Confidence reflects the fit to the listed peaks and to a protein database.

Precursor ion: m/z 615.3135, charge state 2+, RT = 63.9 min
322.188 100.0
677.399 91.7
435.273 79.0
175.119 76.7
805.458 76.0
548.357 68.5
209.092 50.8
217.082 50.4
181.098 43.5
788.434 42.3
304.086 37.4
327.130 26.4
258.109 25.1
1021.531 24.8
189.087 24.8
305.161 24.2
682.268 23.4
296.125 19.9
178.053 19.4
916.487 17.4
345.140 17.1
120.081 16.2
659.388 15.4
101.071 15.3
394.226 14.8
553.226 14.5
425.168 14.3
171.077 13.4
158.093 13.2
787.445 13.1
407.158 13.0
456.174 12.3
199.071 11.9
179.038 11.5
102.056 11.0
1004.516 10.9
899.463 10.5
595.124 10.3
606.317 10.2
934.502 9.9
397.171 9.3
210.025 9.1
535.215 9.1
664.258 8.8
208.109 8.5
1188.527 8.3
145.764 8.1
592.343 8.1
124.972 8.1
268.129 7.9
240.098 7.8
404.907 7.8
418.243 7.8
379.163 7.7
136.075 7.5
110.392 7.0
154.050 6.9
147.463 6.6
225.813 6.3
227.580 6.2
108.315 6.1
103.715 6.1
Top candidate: [Gln->pyro-Glu]-QPSEQELLFR
How sure: very strong, 99%
Runners-up: n/a
Chemical formula: C55H84N14O18
Calculated mass: 1228.6088 Da
Matched intensity: 82%
Bond coverage: 8 of 9
Species: Homo sapiens
Observed mass: 1228.612 Da
Order not fixed by the main ion series: Q1-P2
What each peak is: 175.119 (y(1)); 322.188 (y(2)); 435.273 (y(3)); 548.357 (y(4)); 677.399 (y(5)); 805.458 (y(6)); 934.502 (y(7)); 1021.531 (y(8)); 209.092 (b(2)); 296.125 (b(3)); 425.168 (b(4)); 553.226 (b(5)); 682.268 (b(6)); 158.093 (y(1)-NH3); 305.161 (y(2)-NH3); 418.243 (y(3)-NH3); 659.388 (y(5)-H2O); 787.445 (y(6)-H2O); 788.434 (y(6)-NH3); 394.226 (y(6)-H2O²⁺); 916.487 (y(7)-H2O); 1004.516 (y(8)-NH3); 407.158 (b(4)-H2O); 535.215 (b(5)-H2O); 664.258 (b(6)-H2O); 181.098 (a(2)); 268.129 (a(3)); 397.171 (a(4)); 189.087 (internal SE-CO); 199.071 (internal SE-H2O); 217.082 (internal SE); 240.098 (internal EQ-H2O); 258.109 (internal EQ); 327.130 (internal SEQ-H2O); 345.140 (internal SEQ); 101.071 (Imm-Q); 102.056 (Imm-E); 120.081 (Imm-F)

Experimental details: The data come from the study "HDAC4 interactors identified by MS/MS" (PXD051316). Taxon: Homo sapiens. Experimental condition: strain: SK-LMS-1; material: cell lysate; genotype: HDAC4-GFP expression; treatment: HDAC4-GFP pull-down (GFP-Trap beads); extract: immunoprecipitate, in-gel trypsin digest; method: nano LC-MS/MS, Top20 data-dependent acquisition. Enzymatic digestion was performed using trypsin. The spectra were recorded with HCD fragmentation.